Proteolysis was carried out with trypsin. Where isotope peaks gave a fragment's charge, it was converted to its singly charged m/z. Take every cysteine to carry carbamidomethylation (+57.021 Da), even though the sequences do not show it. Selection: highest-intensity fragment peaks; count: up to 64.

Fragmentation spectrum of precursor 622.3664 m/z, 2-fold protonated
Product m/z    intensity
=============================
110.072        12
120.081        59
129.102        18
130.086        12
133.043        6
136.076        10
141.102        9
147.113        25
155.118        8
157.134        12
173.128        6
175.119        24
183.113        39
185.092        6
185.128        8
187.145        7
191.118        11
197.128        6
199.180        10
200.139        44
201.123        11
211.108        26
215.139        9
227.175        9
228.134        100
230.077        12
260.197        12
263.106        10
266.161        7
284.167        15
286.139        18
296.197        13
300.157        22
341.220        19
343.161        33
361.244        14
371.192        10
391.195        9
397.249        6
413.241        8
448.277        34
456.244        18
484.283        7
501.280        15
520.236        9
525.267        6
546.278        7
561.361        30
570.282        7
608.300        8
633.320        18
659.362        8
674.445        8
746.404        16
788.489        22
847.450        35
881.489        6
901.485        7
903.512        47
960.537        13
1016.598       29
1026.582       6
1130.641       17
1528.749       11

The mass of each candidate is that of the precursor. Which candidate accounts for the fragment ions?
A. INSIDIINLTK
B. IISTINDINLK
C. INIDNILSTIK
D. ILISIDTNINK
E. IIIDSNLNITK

C. Match counts for b and y ions: 5 for A, 4 for B, 13 for C, 3 for D and 4 for E.

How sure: high, 99%
Peak labels:
y1+ +K	147.113
y2+ +I	260.197
y3+ +T	361.244
y4+ +S	448.277
y5+ +L	561.361
y6+ +I	674.445
y7+ +N	788.489
y8+ +D	903.512
y9+ +I	1016.598
y10+ +N	1130.641
b2+ +IN	228.134
b3+ +I	341.220
b4+ +D	456.244
y1-H2O+	129.102
y1-NH3+	130.086
b2-NH3+	211.108
a2+	200.139
LS-CO internal	173.128
LS-H2O internal	183.113
TI-CO internal	187.145
TI-H2O internal	197.128
IL-CO internal	199.180
LS internal	201.123
TI internal	215.139
IL internal	227.175
DN internal	230.077
NID internal	343.161